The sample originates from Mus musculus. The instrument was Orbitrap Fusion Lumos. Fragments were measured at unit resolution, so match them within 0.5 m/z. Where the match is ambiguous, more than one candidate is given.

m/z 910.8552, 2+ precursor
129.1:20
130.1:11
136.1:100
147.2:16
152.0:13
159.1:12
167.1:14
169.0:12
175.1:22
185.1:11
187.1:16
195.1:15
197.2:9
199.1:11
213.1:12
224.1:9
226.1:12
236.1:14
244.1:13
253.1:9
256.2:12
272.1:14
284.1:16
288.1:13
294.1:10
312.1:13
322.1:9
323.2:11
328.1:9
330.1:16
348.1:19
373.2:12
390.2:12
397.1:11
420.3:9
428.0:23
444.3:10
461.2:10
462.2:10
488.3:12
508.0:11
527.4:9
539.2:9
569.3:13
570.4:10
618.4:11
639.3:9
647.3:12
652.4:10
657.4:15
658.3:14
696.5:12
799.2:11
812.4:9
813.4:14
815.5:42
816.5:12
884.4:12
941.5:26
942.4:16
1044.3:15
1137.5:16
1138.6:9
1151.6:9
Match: GPS(ph)PS(ph)PVGS(ph)PASVAQSR, 99%
Molecular formula: C66H112N21O33P3; Precursor mass error: +0.8 ppm; Backbone bonds with an ion: 7 of 16; Precursor neutral mass: 1819.696 Da; Residues whose order the peaks leave open: G1-S3, P4-S5, P6-S9, P10-A11, S12-V13, Q15-S16
What each peak is:
815.5 y8
941.5 y10-H3PO4
175.1 y1
942.4 y10-H3PO4 13C
1137.5 y12-H3PO4
244.1 y2-H2O
884.4 y9-H3PO4
390.2 y3
647.3 y6
816.5 y8 13C
488.3 b5-H3PO4
373.2 y3-NH3
618.4 y12(2+)
294.1 a3
461.2 y4
444.3 y4-NH3
322.1 b3
224.1 b3-H3PO4